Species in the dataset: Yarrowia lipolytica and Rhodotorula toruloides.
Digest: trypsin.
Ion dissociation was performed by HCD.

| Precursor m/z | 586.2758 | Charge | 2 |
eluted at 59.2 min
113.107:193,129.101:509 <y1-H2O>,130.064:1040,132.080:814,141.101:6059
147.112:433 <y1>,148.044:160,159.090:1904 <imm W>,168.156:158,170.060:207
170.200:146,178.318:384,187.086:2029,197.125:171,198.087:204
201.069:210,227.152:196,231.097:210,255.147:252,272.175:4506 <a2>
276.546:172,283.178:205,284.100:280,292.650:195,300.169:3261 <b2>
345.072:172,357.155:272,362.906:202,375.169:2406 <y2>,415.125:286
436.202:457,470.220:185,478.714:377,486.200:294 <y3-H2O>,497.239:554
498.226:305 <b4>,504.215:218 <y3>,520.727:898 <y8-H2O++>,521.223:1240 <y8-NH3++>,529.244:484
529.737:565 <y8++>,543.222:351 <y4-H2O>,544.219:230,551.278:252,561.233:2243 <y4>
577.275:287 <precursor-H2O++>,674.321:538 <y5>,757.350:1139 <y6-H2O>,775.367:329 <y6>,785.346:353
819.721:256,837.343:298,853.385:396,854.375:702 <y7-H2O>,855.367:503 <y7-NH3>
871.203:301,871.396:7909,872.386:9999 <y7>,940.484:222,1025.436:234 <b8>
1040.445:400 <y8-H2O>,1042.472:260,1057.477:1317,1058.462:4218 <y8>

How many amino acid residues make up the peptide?
It contains 9 residues.

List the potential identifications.
LWN(-nh3)TLGEC(nem)K (0.90)